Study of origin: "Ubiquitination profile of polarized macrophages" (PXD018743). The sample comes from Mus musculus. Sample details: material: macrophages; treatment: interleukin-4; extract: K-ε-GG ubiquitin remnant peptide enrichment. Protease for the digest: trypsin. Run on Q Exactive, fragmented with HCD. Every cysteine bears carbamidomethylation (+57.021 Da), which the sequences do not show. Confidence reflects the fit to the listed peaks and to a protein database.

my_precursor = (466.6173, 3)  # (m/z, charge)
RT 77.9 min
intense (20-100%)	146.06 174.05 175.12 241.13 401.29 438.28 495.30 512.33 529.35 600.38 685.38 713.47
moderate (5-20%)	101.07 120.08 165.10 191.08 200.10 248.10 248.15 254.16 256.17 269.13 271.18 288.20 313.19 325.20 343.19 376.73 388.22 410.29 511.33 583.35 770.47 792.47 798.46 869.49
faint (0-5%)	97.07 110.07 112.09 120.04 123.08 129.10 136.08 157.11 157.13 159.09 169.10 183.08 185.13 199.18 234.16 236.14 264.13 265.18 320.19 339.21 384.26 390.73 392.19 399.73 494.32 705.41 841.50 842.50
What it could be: {"RPALGW(+3.99)LAQLLR": "90%"}
Elemental formula: C64H108N20O15
Error: -0.2 ppm
Bonds covered: 10 of 11
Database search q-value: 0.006
Precursor neutral mass: 1396.830 Da
Residues whose order the peaks leave open: R1-P2
Peaks accounted for:
101.07	Imm-Q
112.09	Imm-R-NH3
157.11	y1-H2O
157.13	AL-CO internal
159.09	Imm-W
169.10	PA internal
175.12	y1
185.13	AL internal
200.10	AQ internal
248.10	GW(+3.99) internal
248.15	b5²⁺
254.16	b2
265.18	y4²⁺
271.18	y2-NH3
288.20	y2
313.19	LAQ internal
325.20	b3
343.19	b6²⁺
384.26	y3-NH3
390.73	b7-H2O²⁺
399.73	b7²⁺
401.29	y3
410.29	a4
438.28	b4
495.30	b5
511.33	y4-H2O
529.35	y4
583.35	y5-NH3
600.38	y5
685.38	b6
713.47	y6
770.47	a7
798.46	b7
869.49	b8